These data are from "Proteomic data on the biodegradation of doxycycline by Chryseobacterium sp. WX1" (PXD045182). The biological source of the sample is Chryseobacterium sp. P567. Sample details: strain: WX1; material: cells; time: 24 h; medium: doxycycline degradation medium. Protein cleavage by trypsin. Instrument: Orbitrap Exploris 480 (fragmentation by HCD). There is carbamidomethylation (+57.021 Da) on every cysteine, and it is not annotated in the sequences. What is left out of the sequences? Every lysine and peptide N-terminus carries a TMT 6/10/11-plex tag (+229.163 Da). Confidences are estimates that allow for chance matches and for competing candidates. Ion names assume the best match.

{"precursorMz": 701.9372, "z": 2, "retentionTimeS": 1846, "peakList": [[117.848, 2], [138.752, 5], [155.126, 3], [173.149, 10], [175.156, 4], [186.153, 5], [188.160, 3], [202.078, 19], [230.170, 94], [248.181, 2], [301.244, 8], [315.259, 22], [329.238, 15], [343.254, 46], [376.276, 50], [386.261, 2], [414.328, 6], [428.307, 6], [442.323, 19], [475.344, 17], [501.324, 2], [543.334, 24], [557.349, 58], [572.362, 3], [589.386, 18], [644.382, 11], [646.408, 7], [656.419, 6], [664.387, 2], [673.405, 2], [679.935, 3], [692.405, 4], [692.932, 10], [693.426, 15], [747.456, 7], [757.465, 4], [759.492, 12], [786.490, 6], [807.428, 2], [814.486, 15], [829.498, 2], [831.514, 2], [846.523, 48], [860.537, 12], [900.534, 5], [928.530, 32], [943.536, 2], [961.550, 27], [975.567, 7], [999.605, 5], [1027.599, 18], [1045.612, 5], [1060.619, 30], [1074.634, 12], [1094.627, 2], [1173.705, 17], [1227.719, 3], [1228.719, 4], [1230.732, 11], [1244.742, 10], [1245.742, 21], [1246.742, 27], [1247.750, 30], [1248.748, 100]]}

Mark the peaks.
230.170 -> whole tag; 301.244 -> a1; 329.238 -> b1; 376.276 -> y1; 428.307 -> b2; 475.344 -> y2; 543.334 -> b3; 572.362 -> y3-NH3; 589.386 -> y3; 646.408 -> y4; 656.419 -> b4; 692.932 -> precursor-H2O++; 693.426 -> precursor-NH3++; 747.456 -> y5; 757.465 -> b5; 786.490 -> a6; 814.486 -> b6; 860.537 -> y6; 900.534 -> a7; 928.530 -> b7; 975.567 -> y7; 999.605 -> a8; 1027.599 -> b8; 1074.634 -> y8

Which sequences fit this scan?
VVDLTGNVK
Posterior probability: 99%

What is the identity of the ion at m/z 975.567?
m/z: 975.567 | Ion: y7 | Description: the last 7 residues (DLTGNVK), charge 1+

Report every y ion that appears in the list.
y1, y2, y3, y4, y5, y6, y7 and y8.

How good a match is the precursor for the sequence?
m/z calculated: 701.9371. Resulting error: +0.1 ppm.